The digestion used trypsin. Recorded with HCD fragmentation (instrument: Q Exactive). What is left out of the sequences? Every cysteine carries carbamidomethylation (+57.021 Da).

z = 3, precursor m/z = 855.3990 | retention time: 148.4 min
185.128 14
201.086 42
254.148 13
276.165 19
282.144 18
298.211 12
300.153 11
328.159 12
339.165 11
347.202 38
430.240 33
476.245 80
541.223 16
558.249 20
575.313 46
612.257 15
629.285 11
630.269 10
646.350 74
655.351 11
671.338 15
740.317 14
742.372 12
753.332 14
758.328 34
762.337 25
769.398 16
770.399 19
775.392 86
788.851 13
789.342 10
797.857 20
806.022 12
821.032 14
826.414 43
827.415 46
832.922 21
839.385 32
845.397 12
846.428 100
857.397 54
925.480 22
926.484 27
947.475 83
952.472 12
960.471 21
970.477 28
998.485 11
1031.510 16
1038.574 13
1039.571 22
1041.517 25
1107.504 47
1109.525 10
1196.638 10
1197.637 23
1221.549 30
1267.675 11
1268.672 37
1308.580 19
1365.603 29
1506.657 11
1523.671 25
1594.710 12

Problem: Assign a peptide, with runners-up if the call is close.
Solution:
1. EAVGSDAQVLAGTGSNCTAEAVEATR, 99%

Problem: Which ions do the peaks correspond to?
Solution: 276.165 [y_2]; 347.202 [y_3]; 476.245 [y_4]; 575.313 [y_5]; 646.350 [y_6]; 775.392 [y_7]; 846.428 [y_8]; 947.475 [y_9]; 1107.504 [y_10]; 1221.549 [y_11]; 1308.580 [y_12]; 1365.603 [y_13]; 1523.671 [y_15]; 762.337 [y_15^2+]; 1594.710 [y_16]; 797.857 [y_16^2+]; 201.086 [b_2]; 300.153 [b_3]; 630.269 [b_7]; 758.328 [b_8]; 857.397 [b_9]; 970.477 [b_10]; 1041.517 [b_11]; 753.332 [y_15-18^2+]; 788.851 [y_16-18^2+]; 789.342 [y_16-17^2+]; 845.397 [y_17-18^2+]; 282.144 [b_3-18]; 339.165 [b_4-18]; 541.223 [b_6-18]; 612.257 [b_7-18]; 740.317 [b_8-18]; 839.385 [b_9-18]; 952.472 [b_10-18]; 185.128 [LA internal]

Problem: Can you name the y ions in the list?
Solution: y2, y3, y4, y5, y6, y7, y8, y9, y10, y11, y12, y13, y15 and y16.

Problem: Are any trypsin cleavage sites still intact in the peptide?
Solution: Zero missed sites.